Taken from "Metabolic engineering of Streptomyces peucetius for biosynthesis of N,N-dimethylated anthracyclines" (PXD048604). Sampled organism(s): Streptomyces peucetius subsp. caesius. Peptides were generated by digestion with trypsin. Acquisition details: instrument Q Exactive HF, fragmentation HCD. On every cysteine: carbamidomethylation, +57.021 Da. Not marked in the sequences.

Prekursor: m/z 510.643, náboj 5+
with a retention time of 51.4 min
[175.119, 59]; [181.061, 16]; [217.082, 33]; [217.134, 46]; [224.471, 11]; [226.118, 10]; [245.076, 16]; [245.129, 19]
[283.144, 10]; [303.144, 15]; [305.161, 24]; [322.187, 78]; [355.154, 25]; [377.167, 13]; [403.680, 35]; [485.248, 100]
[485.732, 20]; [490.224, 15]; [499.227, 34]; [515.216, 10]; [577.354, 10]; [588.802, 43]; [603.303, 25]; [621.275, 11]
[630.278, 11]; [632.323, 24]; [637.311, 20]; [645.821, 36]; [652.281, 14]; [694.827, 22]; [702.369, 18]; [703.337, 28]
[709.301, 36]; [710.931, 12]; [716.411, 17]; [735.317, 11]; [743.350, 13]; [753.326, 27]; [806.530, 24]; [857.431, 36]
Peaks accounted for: 175.119: y1, 217.082: a2, 217.134: int PF-CO, 226.118: int PQ, 245.076: b2, 245.129: int PF, 305.161: y2-NH3, 322.187: y2, 377.167: b7++, 485.248: y3, 490.224: b9-H2O++, 499.227: b9++, 515.216: b5, 588.802: y8++, 621.275: b11-H2O++, 630.278: b11++, 632.323: y4, 637.311: y9-NH3++, 645.821: y9++, 652.281: b6, 694.827: y10-NH3++, 703.337: y10++, 735.317: b7-H2O, 753.326: b7, 857.431: y6
Likeliest peptide: DEGGRHTPFFN(deam)NYRPQFYFR
Confidence: strong, 95%
Other possibilities: n/a
Modifications: deamidation on N11
Protein's organism: Streptomyces peucetius
Precursor neutral mass: 2548.179 Da
Stretches of unproven order: D1-E2, G3-R5, P8-F9, Y13-R14, P15-Q16